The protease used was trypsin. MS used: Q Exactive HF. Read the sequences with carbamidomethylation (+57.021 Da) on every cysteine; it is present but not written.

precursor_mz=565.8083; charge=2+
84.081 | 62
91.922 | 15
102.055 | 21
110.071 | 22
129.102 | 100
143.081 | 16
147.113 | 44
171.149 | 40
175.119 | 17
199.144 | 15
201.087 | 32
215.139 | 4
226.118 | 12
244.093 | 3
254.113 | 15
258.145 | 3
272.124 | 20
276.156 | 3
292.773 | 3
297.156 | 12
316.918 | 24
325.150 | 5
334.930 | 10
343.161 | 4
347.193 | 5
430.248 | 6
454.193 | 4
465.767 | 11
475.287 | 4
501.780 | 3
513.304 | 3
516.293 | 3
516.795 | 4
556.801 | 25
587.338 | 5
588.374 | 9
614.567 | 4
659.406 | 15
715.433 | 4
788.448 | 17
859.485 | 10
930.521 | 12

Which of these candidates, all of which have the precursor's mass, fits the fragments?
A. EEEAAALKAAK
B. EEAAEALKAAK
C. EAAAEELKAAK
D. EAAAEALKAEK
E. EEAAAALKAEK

D, peptide EAAAEALKAEK.

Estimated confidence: secure, 99%
Ions assigned:
84.08: imm. K-NH3
102.06: a1
129.10: y1-H2O
143.08: internal AA
147.11: y1
201.09: b2
254.11: b3-H2O
258.15: y2-H2O
272.12: b3
276.16: y2
325.15: b4-H2O
343.16: b4
347.19: y3
430.25: y8^2
454.19: b5-H2O
465.77: y9^2
475.29: y4
556.80: precursor-H2O^2
588.37: y5
659.41: y6
788.45: y7
859.49: y8
930.52: y9